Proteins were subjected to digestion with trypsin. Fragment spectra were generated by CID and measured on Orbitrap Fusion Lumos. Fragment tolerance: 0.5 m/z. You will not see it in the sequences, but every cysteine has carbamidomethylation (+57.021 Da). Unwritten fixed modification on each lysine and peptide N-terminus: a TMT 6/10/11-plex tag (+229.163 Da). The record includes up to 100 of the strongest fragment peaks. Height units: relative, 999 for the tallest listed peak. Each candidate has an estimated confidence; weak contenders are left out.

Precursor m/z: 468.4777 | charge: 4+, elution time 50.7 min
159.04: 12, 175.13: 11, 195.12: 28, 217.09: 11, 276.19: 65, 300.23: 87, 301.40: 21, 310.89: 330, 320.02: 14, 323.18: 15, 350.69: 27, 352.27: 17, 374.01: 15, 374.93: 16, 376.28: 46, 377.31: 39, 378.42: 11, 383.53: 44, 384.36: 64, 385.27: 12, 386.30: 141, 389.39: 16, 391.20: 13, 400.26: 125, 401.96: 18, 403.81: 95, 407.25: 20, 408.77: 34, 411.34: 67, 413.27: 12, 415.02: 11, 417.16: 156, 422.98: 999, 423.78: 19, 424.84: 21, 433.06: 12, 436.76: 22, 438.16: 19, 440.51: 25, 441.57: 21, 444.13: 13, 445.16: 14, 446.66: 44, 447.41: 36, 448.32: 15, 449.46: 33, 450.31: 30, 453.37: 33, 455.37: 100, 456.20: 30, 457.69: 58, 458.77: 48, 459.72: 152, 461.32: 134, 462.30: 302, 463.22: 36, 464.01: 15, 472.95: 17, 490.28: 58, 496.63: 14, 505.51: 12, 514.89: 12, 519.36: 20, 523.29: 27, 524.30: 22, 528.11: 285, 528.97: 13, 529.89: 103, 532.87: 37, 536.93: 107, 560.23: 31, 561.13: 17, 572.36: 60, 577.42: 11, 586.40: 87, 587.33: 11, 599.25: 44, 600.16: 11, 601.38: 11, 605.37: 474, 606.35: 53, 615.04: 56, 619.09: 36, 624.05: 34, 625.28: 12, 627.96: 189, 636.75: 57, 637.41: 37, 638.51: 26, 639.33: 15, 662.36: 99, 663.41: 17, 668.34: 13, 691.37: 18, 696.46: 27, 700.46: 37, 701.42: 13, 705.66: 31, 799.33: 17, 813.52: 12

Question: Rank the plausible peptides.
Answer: MEDGHQMLTHWTR
How sure: 99%

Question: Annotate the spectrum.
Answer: y10(3+) 422.98, b3 or y9(2+) 605.37, y3 462.30, b9-H2O(2+) 627.96, y11(3+) 461.32, b5(2+) 400.26, y8(2+) 536.93, b7(2+) 529.89, b6-H2O(2+) or y11-H2O(3+) 455.37, b4 662.36, b8(2+) 586.40, y4(2+) 300.23, y2 276.19, b2 490.28, y4 599.25, y5 700.46, y3 iso1 463.22, y6(2+) 407.25, b4 iso1 663.41, y5 iso1 701.42, y4 iso1 600.16

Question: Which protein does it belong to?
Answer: Transformation/transcription domain-associated protein (TRRAP, Q9Y4A5), residues 1935 to 1947.

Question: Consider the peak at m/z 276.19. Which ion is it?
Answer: m/z 276.19 represents y2, namely the last 2 residues (TR), charge 1+.